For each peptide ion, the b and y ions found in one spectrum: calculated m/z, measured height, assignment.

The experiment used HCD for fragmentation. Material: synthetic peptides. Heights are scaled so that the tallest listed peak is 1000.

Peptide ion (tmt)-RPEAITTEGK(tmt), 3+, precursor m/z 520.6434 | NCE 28
Masse 948.556 Int. 110 (y7)
Masse 877.519 Int. 70 (y6)
Masse 796.488 Int. 160 (b5)
Masse 764.435 Int. 390 (y5)
Masse 663.387 Int. 450 (y4)
Masse 592.827 Int. 70 (b9²⁺)
Masse 564.317 Int. 770 (b8²⁺)
Masse 562.340 Int. 660 (y3)
Masse 499.795 Int. 470 (b7²⁺)
Masse 449.271 Int. 560 (b6²⁺)
Masse 433.297 Int. 1000 (y2)
Masse 398.748 Int. 500 (b5²⁺)
Masse 386.271 Int. 60 (b1)
Masse 382.721 Int. 110 (y5²⁺)
Masse 376.276 Int. 100 (y1)
Masse 342.206 Int. 150 (b4²⁺)
Masse 332.197 Int. 110 (y4²⁺)
Masse 306.687 Int. 280 (b3²⁺)

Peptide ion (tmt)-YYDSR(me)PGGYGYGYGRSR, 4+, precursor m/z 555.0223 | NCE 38
Masse 912.924 Int. 10 (y16²⁺)
Masse 790.373 Int. 50 (b12²⁺)
Masse 761.862 Int. 10 (b11²⁺)
Masse 758.356 Int. 30 (b4)
Masse 695.358 Int. 20 (y6)
Masse 680.330 Int. 130 (b10²⁺)
Masse 671.324 Int. 420 (b3)
Masse 651.819 Int. 20 (b9²⁺)
Masse 645.305 Int. 300 (y12²⁺)
Masse 608.952 Int. 20 (y16³⁺)
Masse 596.778 Int. 90 (y11²⁺)
Masse 570.288 Int. 40 (b8²⁺)
Masse 568.268 Int. 30 (y10²⁺)
Masse 556.297 Int. 40 (b2)
Masse 539.757 Int. 10 (y9²⁺)
Masse 516.255 Int. 1000 (y14³⁺)
Masse 475.274 Int. 20 (y4)
Masse 464.740 Int. 30 (b5²⁺)
Masse 430.539 Int. 60 (y12³⁺)
Masse 429.714 Int. 20 (y7²⁺)
Masse 393.234 Int. 50 (b1)
Masse 348.183 Int. 20 (y6²⁺)
Masse 262.151 Int. 20 (y2)
Masse 175.119 Int. 40 (y1)

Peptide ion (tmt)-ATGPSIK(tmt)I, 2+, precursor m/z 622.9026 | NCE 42
Masse 944.598 Int. 240 (y7)
Masse 843.550 Int. 260 (y6)
Masse 786.529 Int. 230 (y5)
Masse 756.445 Int. 200 (b6)
Masse 689.476 Int. 60 (y4)
Masse 643.361 Int. 360 (b5)
Masse 602.444 Int. 180 (y3)
Masse 557.355 Int. 210 (b7²⁺)
Masse 556.329 Int. 60 (b4)
Masse 489.360 Int. 660 (y2)
Masse 459.276 Int. 400 (b3)
Masse 402.255 Int. 550 (b2)
Masse 393.768 Int. 20 (y5²⁺)
Masse 301.207 Int. 1000 (b1)

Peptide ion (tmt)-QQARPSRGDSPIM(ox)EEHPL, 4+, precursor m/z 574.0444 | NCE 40
Masse 1225.660 Int. 10 (b9)
Masse 964.478 Int. 40 (b15²⁺)
Masse 899.957 Int. 20 (b14²⁺)
Masse 835.436 Int. 10 (b13²⁺)
Masse 771.334 Int. 10 (y6)
Masse 761.918 Int. 60 (b12²⁺)
Masse 713.426 Int. 20 (b4)
Masse 705.376 Int. 30 (b11²⁺)
Masse 689.008 Int. 10 (b16³⁺)
Masse 656.850 Int. 30 (b10²⁺)
Masse 643.321 Int. 120 (b15³⁺)
Masse 613.334 Int. 320 (b9²⁺)
Masse 600.307 Int. 90 (b14³⁺)
Masse 557.293 Int. 80 (b13³⁺)
Masse 555.820 Int. 20 (b8²⁺)
Masse 527.309 Int. 50 (b7²⁺)
Masse 508.281 Int. 150 (b12³⁺)
Masse 486.287 Int. 50 (b2)
Masse 470.586 Int. 50 (b11³⁺)
Masse 449.259 Int. 10 (b6²⁺)
Masse 438.236 Int. 90 (b10³⁺)
Masse 409.225 Int. 470 (b9³⁺)
Masse 366.214 Int. 30 (y3)
Masse 358.229 Int. 50 (b1)
Masse 357.216 Int. 90 (b4²⁺)
Masse 351.875 Int. 10 (b7³⁺)
Masse 229.155 Int. 1000 (y2)

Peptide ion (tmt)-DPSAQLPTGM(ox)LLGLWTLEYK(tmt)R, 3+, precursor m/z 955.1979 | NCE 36
Masse 1620.968 Int. 20 (y11)
Masse 1507.883 Int. 100 (y10)
Masse 1394.799 Int. 310 (y9)
Masse 1356.703 Int. 30 (b11)
Masse 1260.198 Int. 20 (y20²⁺)
Masse 1243.619 Int. 50 (b10)
Masse 1224.694 Int. 260 (y7)
Masse 1096.584 Int. 70 (b9)
Masse 1068.608 Int. 30 (y16²⁺)
Masse 1038.615 Int. 240 (y6)
Masse 1012.066 Int. 100 (y15²⁺)
Masse 937.567 Int. 120 (y5)
Masse 841.462 Int. 1000 (b6)
Masse 824.483 Int. 110 (y4)
Masse 810.987 Int. 70 (y11²⁺)
Masse 754.445 Int. 90 (y10²⁺)
Masse 728.378 Int. 730 (b5)
Masse 697.903 Int. 100 (y9²⁺)
Masse 695.440 Int. 90 (y3)
Masse 669.393 Int. 60 (y8²⁺)
Masse 612.851 Int. 80 (y7²⁺)
Masse 600.319 Int. 230 (b4)
Masse 532.377 Int. 20 (y2)
Masse 529.282 Int. 100 (b3)
Masse 519.811 Int. 40 (y6²⁺)
Masse 469.287 Int. 70 (y5²⁺)
Masse 442.250 Int. 20 (b2)
Masse 348.224 Int. 70 (y3²⁺)
Masse 345.197 Int. 820 (b1)
Masse 175.119 Int. 140 (y1)

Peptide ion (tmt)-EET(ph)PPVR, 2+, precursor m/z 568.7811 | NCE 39
Masse 488.255 Int. 100 (b2)
Masse 468.293 Int. 1000 (y4)
Masse 371.240 Int. 20 (y3)
Masse 359.213 Int. 100 (b1)
Masse 274.187 Int. 20 (y2)
Masse 175.119 Int. 280 (y1)